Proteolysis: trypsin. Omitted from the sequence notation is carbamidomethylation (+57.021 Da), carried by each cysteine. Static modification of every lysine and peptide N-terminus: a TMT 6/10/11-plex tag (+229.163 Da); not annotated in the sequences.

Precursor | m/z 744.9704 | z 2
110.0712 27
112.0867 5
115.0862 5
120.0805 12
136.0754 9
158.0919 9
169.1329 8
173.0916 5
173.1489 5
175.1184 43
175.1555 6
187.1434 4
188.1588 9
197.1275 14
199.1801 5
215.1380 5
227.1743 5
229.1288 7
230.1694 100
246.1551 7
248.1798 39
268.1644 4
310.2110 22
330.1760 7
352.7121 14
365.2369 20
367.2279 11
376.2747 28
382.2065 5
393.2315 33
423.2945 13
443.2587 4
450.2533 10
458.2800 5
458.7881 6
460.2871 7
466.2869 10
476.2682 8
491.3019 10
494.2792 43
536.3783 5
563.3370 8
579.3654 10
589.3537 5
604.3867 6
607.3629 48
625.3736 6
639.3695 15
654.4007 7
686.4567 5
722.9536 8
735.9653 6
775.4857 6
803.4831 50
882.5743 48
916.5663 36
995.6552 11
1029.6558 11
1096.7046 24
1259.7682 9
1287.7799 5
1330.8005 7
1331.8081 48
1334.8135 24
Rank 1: YTLPVLILTAR
Match confidence: confident
Formula: C68[13C]4H122N15[15N]O17
Precursor mass error: -1.1 ppm
Backbone bonds with an ion: 8 of 10
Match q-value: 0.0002
Identified fragments:
| m/z | ion |
|---|---|
| 175.1184 | y1 |
| 246.1551 | y2 |
| 460.2871 | y4 |
| 686.4567 | y6 |
| 882.5743 | y8 |
| 995.6552 | y9 |
| 1096.7046 | y10 |
| 393.2315 | b1 |
| 494.2792 | b2 |
| 607.3629 | b3 |
| 803.4831 | b5 |
| 916.5663 | b6 |
| 1029.6558 | b7 |
| 158.0919 | y1-NH3 |
| 229.1288 | y2-NH3 |
| 330.1760 | y3-NH3 |
| 443.2587 | y4-NH3 |
| 476.2682 | b2-H2O |
| 589.3537 | b3-H2O |
| 365.2369 | a1 |
| 466.2869 | a2 |
| 579.3654 | a3 |
| 775.4857 | a5 |
| 735.9653 | prec-H2O++ |
| 169.1329 | PV-CO internal |
| 173.0916 | TA internal |
| 187.1434 | TL-CO internal |
| 197.1275 | PV internal |
| 199.1801 | LI-CO internal |
| 215.1380 | TL internal |
| 227.1743 | LI internal |
| 310.2110 | LPV internal |
| 423.2945 | LPVL internal |
| 536.3783 | PVLIL internal |
| 112.0867 | immonium R-NH3 |
| 136.0754 | immonium Y |
| 230.1694 | intact tag |